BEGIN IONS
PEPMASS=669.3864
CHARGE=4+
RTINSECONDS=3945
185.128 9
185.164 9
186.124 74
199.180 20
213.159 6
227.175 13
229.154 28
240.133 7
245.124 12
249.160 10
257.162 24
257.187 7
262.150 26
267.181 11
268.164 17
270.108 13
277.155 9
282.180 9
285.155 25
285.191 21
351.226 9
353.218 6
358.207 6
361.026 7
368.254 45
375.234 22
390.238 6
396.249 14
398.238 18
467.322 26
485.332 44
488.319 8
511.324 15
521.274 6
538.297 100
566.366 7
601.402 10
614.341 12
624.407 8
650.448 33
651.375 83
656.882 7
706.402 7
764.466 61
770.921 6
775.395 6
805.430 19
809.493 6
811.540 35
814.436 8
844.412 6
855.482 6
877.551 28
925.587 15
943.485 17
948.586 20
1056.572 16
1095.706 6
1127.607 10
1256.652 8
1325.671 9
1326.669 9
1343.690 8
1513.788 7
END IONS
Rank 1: [Carbamidomethyl]-KVPALKDGDFVLAESVAILLYLSR
P(correct): 0.85
Modified residues: carbamidomethylation on the N-terminus; Molecular formula: C124H204N30O35; Calculated mass: 2673.5105 Da; Precursor error: +2.2 ppm; Bond coverage: 15 of 23; Observed mass: 2673.516 Da; Residues whose order the peaks leave open: P3-L5, K6-D7, G8-V11, L12-A13, S23-R24
Fragment matches:
185.128	AL internal
185.164	VL-CO internal
186.124	b1
199.180	IL-CO internal
213.159	VL internal
227.175	IL internal
245.124	y2-NH3
249.160	LY-CO internal
262.150	y2
267.181	b2-H2O
268.164	b2-NH3
277.155	LY internal
282.180	PAL internal
285.191	b2
358.207	y3-NH3
375.234	y3
390.238	LLY internal
521.274	y4-NH3
538.297	y4
566.366	b5
614.341	b11^2+
651.375	y5
706.402	b13^2+
764.466	y6
770.921	b14^2+
805.430	b15-H2O^2+
809.493	b7
814.436	b15^2+
877.551	y7
948.586	y8

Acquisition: Recorded for this sample: genotype: wild type. Protein cleavage by trypsin. The spectra were recorded with HCD fragmentation.